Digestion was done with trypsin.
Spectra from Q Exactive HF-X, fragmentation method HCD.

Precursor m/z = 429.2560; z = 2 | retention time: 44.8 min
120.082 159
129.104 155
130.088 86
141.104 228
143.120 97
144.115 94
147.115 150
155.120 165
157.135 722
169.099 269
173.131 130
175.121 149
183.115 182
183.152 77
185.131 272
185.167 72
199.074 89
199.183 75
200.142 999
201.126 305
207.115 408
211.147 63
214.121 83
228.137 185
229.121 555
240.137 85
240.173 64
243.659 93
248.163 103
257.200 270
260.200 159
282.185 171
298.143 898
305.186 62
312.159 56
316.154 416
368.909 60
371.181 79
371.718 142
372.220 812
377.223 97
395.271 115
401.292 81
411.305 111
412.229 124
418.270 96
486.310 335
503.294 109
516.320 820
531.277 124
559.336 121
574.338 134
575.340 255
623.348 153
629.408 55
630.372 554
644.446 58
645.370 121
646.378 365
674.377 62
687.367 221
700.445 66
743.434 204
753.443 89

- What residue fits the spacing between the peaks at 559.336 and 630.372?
  The separation is 71.036, consistent with alanine (A) at residue mass 71.037.

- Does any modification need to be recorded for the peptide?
  Modifications to report: none.

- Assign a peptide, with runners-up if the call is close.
  NIAMPALK (very high)

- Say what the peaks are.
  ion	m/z
y1-H2O	129.104
y1-NH3	130.088
y1	147.115
a2	200.142
b2	228.137
y2	260.200
y5	559.336
y6	630.372

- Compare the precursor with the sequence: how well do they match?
  Error +15.6 ppm vs. calculated m/z 429.2493.

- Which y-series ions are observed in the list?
  y1, y2, y5 and y6.

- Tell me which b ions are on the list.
  b2.